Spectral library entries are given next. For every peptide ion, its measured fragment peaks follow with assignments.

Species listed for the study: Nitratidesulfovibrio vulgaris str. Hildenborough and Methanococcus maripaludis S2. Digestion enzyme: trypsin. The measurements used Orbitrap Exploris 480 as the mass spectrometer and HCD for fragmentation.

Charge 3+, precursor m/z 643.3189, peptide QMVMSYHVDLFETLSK
101.07 : 16 "a1"
102.06 : 11 "imm E"
104.05 : 29 "imm M"
110.07 : 82 "imm H"
120.08 : 35 "imm F"
129.10 : 77 "y1-H2O"
130.09 : 14 "y1-NH3"
136.08 : 38 "imm Y"
143.12 : 24
147.11 : 37 "y1"
167.08 : 49
184.11 : 28
201.12 : 11 "internal LS"
203.12 : 15
211.14 : 10
214.10 : 18
215.14 : 10 "internal TL"
216.14 : 11 "y2-H2O"
232.11 : 21 "a2"
234.15 : 53 "y2"
237.14 : 11 "internal HV"
242.10 : 21 "b2-H2O"
243.08 : 12 "b2-NH3"
260.11 : 15 "b2"
301.13 : 12 "internal YH"
314.15 : 14
342.15 : 33 "b3-NH3"
347.23 : 14 "y3"
388.16 : 24 "internal SYH"
416.19 : 16
430.18 : 50 "b7-H2O(2+)"
448.28 : 31 "y4"
519.20 : 12 "internal MSYH"
537.23 : 49 "b9-H2O(2+)"
559.24 : 10 "b5-H2O"
577.32 : 22 "y5"
593.77 : 25 "b10-H2O(2+)"
594.82 : 84 "y10(2+)"
618.27 : 15
631.31 : 13
637.31 : 81 "precursor-H2O(3+)"
676.35 : 29 "y11(2+)"
704.29 : 20
719.87 : 72 "y12(2+)"
722.30 : 25 "b6-H2O"
724.39 : 33 "y6"
731.83 : 27 "b12-H2O(2+)"
773.36 : 19
773.85 : 11
776.38 : 11 "y13-H2O(2+)"
782.36 : 14 "b13-H2O(2+)"
785.38 : 100 "y13(2+)"
834.92 : 51 "y14(2+)"
837.47 : 28 "y7"
859.37 : 15 "b7-H2O"
900.46 : 10
900.94 : 11
952.51 : 88 "y8"
1051.57 : 75 "y9"
1052.56 : 27
1074.46 : 11
1187.54 : 13
1188.62 : 18 "y10"
1223.55 : 10
ID confidence: very strong

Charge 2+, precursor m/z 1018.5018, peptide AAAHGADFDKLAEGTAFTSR
110.07 : 41 "imm H"
113.16 : 9
113.17 : 27
113.22 : 13
113.23 : 41
113.27 : 5
113.28 : 15
143.08 : 5 "b2"
175.12 : 12 "y1"
181.11 : 7 "internal AH-CO"
209.10 : 5 "internal AH"
262.15 : 6 "y2"
266.13 : 6 "internal AHG"
323.18 : 45 "a4"
337.16 : 4 "internal AAHG"
351.18 : 60 "b4"
363.20 : 8 "y3"
380.21 : 8 "a5"
381.15 : 10 "internal HGAD"
408.20 : 38 "b5"
451.24 : 10 "a6"
479.24 : 31 "b6"
510.27 : 13 "y4"
581.31 : 11 "y5"
594.27 : 52 "b7"
643.25 : 7
682.36 : 6 "y6"
713.34 : 6 "a8"
739.38 : 46 "y7"
741.33 : 17 "b8"
843.42 : 28 "y16(2+)"
843.92 : 35 "y16(2+) iso1"
856.36 : 45 "b9"
868.42 : 31 "y8"
902.95 : 6
903.45 : 8
911.95 : 82 "y17(2+)"
912.44 : 100 "y17(2+) iso1"
929.94 : 8
930.44 : 11
938.96 : 5 "y18-NH3(2+)"
939.46 : 60 "y9"
947.46 : 44 "y18(2+)"
982.98 : 9 "y19(2+)"
984.46 : 20 "b10"
996.48 : 8
1000.50 : 5
1000.99 : 13
1009.50 : 62 "precursor-H2O(2+)"
1009.99 : 88 "precursor-NH3(2+)"
1010.97 : 8
1052.54 : 39 "y10"
1079.53 : 14 "b11-H2O"
1097.54 : 13 "b11"
1168.58 : 14 "b12"
1180.64 : 55 "y11"
1295.67 : 24 "y12"
1297.63 : 19 "b13"
1442.73 : 35 "y13"
1526.74 : 5 "b16"
1557.76 : 22 "y14"
1628.80 : 15 "y15"
1685.83 : 41 "y16"
1687.77 : 12
ID confidence: very strong

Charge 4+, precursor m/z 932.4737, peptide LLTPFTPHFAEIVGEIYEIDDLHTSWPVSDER
104.05 : 13
110.07 : 16 "imm H"
120.08 : 26 "imm F"
129.10 : 32
136.08 : 31 "imm Y"
157.13 : 13
159.09 : 14 "imm W"
175.12 : 18 "y1"
185.13 : 17
199.18 : 90 "a2"
201.12 : 14
215.14 : 17 "internal LT"
227.18 : 100 "b2"
284.20 : 13
304.16 : 52 "y2"
328.22 : 49 "b3"
506.24 : 14
515.25 : 14
618.82 : 21 "b11-H2O(2+)"
663.33 : 18
675.37 : 15 "b12-H2O(2+)"
695.36 : 12 "internal PHFAEI"
702.34 : 70 "y6"
767.45 : 19
767.95 : 26
778.86 : 14 "y13(2+)"
835.41 : 20 "y14(2+)"
867.43 : 12
888.44 : 18 "y7"
899.92 : 23 "y15(2+)"
900.40 : 24
923.96 : 14
924.48 : 14
975.46 : 33 "y8"
981.46 : 50 "y16(2+)"
1029.50 : 16
1038.00 : 17 "y17(2+)"
1038.50 : 24 "y17(2+) iso1"
1039.02 : 16
1040.52 : 16
1047.52 : 15
1076.51 : 42 "y9"
1102.54 : 15
1103.01 : 16
1123.56 : 16
1128.21 : 18
1128.56 : 20
1131.04 : 59 "y19(2+)"
1133.89 : 33 "y29(3+)"
1134.22 : 83 "y29(3+) iso1"
1140.59 : 13
1161.90 : 17
1162.57 : 17
1167.56 : 24 "y30(3+)"
1180.58 : 14
1181.07 : 24
1213.56 : 32 "y10"
1214.58 : 19
1237.61 : 14
1254.64 : 15 "b11"
1300.65 : 16
1325.68 : 15
1326.66 : 15 "y11"
1337.65 : 17
ID confidence: very strong